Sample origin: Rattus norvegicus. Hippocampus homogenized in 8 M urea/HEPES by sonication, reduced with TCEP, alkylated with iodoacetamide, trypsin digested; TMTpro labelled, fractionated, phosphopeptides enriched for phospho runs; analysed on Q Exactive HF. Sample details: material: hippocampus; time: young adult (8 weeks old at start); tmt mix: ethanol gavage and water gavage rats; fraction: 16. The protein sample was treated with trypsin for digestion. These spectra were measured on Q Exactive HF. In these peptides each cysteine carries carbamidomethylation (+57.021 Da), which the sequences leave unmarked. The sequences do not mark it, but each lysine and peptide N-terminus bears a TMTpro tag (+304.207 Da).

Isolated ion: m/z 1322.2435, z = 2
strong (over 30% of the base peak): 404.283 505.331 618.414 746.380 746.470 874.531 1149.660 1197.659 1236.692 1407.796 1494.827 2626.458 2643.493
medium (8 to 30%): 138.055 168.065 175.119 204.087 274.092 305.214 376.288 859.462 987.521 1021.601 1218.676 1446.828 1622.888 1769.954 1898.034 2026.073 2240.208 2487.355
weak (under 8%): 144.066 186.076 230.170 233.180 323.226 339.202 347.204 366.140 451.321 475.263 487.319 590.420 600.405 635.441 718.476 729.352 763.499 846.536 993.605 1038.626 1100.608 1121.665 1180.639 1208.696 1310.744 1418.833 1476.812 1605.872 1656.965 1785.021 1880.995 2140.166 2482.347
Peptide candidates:
1. VTIQQFQSPLPIQIPSSQATR | near certain
Chemical formula: C112[13C]7H196N30[15N]2O35; Calculated mass: 2642.4716 Da; Share of listed intensity explained: 83%; Bond coverage: 17 of 20; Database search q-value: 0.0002; Observed mass: 2642.472 Da; Order not shown by the fragments: P15-S17, A19-T20
Assignments: 175.12: y1 | 305.21: whole tag | 339.20: int PIQ | 347.20: y3 | 376.29: a1 | 404.28: b1 | 475.26: y4 | 487.32: b2-H2O | 505.33: b2 | 590.42: a3 | 600.41: b3-H2O | 618.41: b3 | 718.48: a4 | 729.35: y7-NH3 | 746.38: y7 | 746.47: b4 | 846.54: a5 | 859.46: y8 | 874.53: b5 | 987.52: y9 | 993.61: a6 | 1021.60: b6 | 1100.61: y10 | 1121.67: a7 | 1149.66: b7 | 1180.64: y11-NH3 | 1197.66: y11 | 1208.70: a8 | 1218.68: b8-H2O | 1236.69: b8 | 1310.74: y12 | 1407.80: y13 | 1418.83: a10 | 1446.83: b10 | 1476.81: y14-H2O | 1494.83: y14 | 1605.87: y15-NH3 | 1622.89: y15 | 1656.97: b12 | 1769.95: y16 | 1785.02: b13 | 1881.00: y17-NH3 | 2026.07: y18 | 2240.21: y20 | 2643.49: p